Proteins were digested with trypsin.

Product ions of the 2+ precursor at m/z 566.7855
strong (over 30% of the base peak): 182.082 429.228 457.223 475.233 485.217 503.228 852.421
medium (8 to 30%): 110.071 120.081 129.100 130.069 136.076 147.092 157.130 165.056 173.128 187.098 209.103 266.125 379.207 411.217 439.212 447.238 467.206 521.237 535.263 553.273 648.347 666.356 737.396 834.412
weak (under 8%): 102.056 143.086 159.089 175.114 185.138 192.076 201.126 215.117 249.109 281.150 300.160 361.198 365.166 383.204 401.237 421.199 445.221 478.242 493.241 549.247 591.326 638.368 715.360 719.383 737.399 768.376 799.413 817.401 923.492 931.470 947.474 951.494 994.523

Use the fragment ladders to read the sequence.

With m/z 566.7855 and charge 2+, the precursor has a neutral mass of 1131.556 Da.

The b-ion series, read from the N-terminus, with a start of 1.007 (one proton):
b2 266.125: +265.118 = possibly H + Q
b3 379.207: +113.082 = L/I
b5 553.273: +174.066 = possibly A + C, or S + S
b6 666.356: +113.083 = L/I
b7 737.396: +71.040 = A
b8 852.421: +115.025 = D
b9 951.494: +99.073 = V
From the last b ion to the whole peptide (MH+ - H2O): 163.06 = Y

Putting the steps together: [265.118 Da]L[174.066 Da]LADVY. This is not a full sequence. Leu and Ile weigh the same, so both are written L.

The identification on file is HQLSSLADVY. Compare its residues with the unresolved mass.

265.118 = HQ (calculated 265.117)
174.066 = SS (calculated 174.064)
The peptide's calculated mass is 1131.556 Da.

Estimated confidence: 99%
Peaks accounted for: Imm-H 110.071, Imm-Y 136.076, y1 182.082, b2 266.125, y2 281.150, b3-18 361.198, b3 379.207, int(LSSL) 401.237, b5-18 535.263, b5 553.273, b6-18 648.347, b6 666.356, b7-18 719.383, b7 737.396, b8-18 834.412, b8 852.421, a9 923.492, b9 951.494